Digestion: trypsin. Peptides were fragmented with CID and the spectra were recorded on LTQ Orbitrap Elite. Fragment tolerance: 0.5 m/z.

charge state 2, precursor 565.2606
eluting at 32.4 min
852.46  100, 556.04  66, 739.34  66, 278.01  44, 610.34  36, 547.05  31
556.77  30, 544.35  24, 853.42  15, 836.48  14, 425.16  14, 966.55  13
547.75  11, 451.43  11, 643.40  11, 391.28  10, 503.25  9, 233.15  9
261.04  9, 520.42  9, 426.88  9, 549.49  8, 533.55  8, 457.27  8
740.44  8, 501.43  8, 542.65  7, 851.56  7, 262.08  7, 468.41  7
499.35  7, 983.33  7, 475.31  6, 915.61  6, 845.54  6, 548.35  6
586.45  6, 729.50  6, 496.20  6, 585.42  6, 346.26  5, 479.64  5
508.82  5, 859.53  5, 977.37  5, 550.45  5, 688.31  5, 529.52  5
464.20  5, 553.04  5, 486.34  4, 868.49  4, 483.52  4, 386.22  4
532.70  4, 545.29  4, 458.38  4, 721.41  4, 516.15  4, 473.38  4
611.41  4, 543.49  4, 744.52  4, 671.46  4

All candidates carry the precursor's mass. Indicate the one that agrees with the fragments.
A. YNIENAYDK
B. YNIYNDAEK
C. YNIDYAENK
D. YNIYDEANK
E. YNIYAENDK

Pick A, YNIENAYDK.

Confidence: 99%
Marked peaks: 425.16 = y3, 496.20 = y4, 610.34 = y5, 739.34 = y6, 852.46 = y7, 426.88 = y7++, 966.55 = y8, 278.01 = b2, 391.28 = b3, 520.42 = b4, 868.49 = b7, 721.41 = y6-H2O, 261.04 = b2-NH3, 503.25 = b4-NH3, 688.31 = b6-NH3, 556.04 = p-H2O++, 611.41 = y5 iso1, 740.44 = y6 iso1, 853.42 = y7 iso1